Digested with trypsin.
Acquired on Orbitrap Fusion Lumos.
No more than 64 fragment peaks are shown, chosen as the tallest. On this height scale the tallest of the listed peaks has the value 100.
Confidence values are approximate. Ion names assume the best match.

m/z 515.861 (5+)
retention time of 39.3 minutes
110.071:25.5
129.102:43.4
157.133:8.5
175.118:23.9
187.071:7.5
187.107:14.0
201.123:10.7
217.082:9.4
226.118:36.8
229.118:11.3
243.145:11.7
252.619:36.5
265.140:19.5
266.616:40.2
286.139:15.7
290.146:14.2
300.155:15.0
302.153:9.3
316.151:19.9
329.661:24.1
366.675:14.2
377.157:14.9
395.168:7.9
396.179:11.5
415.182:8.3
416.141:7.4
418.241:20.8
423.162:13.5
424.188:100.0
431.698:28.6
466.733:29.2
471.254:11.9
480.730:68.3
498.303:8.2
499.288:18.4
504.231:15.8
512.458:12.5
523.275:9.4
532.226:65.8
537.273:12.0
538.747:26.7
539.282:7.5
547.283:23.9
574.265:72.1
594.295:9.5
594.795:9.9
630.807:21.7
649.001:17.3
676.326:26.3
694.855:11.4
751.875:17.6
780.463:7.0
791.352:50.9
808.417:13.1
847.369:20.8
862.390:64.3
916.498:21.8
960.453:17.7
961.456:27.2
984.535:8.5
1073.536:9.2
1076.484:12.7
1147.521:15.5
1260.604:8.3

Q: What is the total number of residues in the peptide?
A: Its length is 22 residues.

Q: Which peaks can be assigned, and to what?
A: 110.071 [Imm-H], 175.118 [y1], 187.071 [AD internal], 201.123 [VT internal], 217.082 [TD internal], 229.118 [DL internal], 243.145 [NK internal], 265.140 [y4-H2O^2], 266.616 [b4^2], 286.139 [ADV internal], 290.146 [y2], 300.155 [LAD internal], 316.151 [b5^2], 329.661 [y5-H2O^2], 366.675 [b6^2], 377.157 [b3-H2O], 395.168 [b3], 396.179 [y6^2], 415.182 [b7-H2O^2], 418.241 [y3], 424.188 [b7^2], 431.698 [y7^2], 480.730 [b8^2], 504.231 [a4], 512.458 [parent-NH3^5], 532.226 [b4], 537.273 [b9^2], 538.747 [y9^2], 539.282 [y14^3], 547.283 [y4], 574.265 [y10^2], 594.295 [b10^2], 594.795 [b10^2+i], 630.807 [y11^2], 649.001 [y17^3], 676.326 [y5], 694.855 [y12^2], 751.875 [y13^2], 791.352 [y6], 808.417 [y14^2], 847.369 [b7], 862.390 [y7], 960.453 [b8], 961.456 [y8], 1073.536 [b9], 1076.484 [y9], 1147.521 [y10], 1260.604 [y11]

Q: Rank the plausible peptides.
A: HEQHVTDLINKLADVADEEKDR
Conf.: 99%

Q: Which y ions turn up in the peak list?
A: y1, y2, y3, y4, y5, y6, y7, y8, y9, y10, y11, y12, y13, y14 and y17.